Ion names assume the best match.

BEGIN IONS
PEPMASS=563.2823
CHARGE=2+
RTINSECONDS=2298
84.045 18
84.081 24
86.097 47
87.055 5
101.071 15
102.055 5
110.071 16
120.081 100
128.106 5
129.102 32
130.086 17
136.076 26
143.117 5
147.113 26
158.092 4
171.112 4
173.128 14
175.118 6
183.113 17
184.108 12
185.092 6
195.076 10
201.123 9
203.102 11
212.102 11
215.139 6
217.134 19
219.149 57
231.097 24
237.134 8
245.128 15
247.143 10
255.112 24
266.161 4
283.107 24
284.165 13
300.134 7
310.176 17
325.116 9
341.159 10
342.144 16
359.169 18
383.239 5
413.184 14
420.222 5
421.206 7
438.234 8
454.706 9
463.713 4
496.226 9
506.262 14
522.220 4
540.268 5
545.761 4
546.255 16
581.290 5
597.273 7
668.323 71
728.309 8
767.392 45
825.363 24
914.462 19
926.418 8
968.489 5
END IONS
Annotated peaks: 147.113 = y1 +K, 310.176 = y2 +Y, 438.234 = y3 +Q, 581.290 = y4 +E[Methyl], 668.323 = y5 +S, 767.392 = y6 +V, 914.462 = y7 +F, 506.262 = y8²⁺ +P, 212.102 = b2 +NP, 359.169 = b3 +F, 129.102 = y1-H2O, 130.086 = y1-NH3, 420.222 = y3-H2O, 421.206 = y3-NH3, 195.076 = b2-NH3, 341.159 = b3-H2O, 342.144 = b3-NH3, 87.055 = a1, 184.108 = a2, 203.102 = int SE[Methyl]-CO, 217.134 = int PF-CO, 219.149 = int FV-CO, 231.097 = int SE[Methyl], 245.128 = int PF, 247.143 = int FV, 522.220 = int SE[Methyl]QY, 84.045 = Q-NH3 immonium, 84.081 = K-NH3 immonium, 101.071 = Q immonium, 120.081 = F immonium, 136.076 = Y immonium
Proposed sequence: NPFVSE[Methyl]QYK
How sure: high, 90%
Modifications: methylation on E6
Matched intensity: 66%
Residues whose order the peaks leave open: none

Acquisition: Material from Maribacter sp. MAR_2009_72 was analysed. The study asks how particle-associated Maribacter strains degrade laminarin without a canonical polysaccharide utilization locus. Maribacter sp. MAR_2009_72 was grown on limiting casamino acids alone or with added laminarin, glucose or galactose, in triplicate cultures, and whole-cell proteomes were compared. The sample: strain: MAR_2009_72 (DSM 29384); material: cells; medium: HaHa_100V with 0.3 g/L casamino acids; treatment: galactose; dose: 2 g/L; time: harvest at OD600 0.25. The enzyme used for digestion was trypsin. Note that the data were acquired on Q Exactive HF with HCD fragmentation.